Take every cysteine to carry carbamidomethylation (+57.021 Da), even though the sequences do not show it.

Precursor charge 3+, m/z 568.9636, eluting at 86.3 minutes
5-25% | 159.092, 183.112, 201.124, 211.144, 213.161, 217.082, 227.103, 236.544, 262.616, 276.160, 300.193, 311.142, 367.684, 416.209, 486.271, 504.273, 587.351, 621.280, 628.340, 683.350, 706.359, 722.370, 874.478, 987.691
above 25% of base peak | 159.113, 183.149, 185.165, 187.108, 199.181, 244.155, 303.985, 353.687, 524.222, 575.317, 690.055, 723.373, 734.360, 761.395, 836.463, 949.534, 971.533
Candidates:
1) DRHDPLPLWAELSR - 0.99
Modifications: none
Molecular formula: C76H117N23O22
Explained intensity: 37%
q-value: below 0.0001
Protein match: Pre-B-cell leukemia transcription factor-interacting protein 1 (PBXIP1, A6QLY7)
Precursor neutral mass: 1703.869 Da
Peak identities: 504.273 y4, 575.317 y5 +A, 761.395 y6 +W, 874.478 y7 +L, 971.533 y8 +P, 486.271 y8++, 524.222 b4, 262.616 b4++, 621.280 b5 +P, 311.142 b5++, 734.360 b6 +L, 367.684 b6++, 416.209 b7++ +P, 722.370 b12++, 159.092 immonium W

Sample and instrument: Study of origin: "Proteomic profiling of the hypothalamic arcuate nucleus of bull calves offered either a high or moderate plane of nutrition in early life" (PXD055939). Species: Bos taurus. Sample conditions: material: hypothalamic arcuate nucleus. Proteins were cut into peptides with trypsin. Fragmentation was carried out by HCD, with Q Exactive HF as the instrument.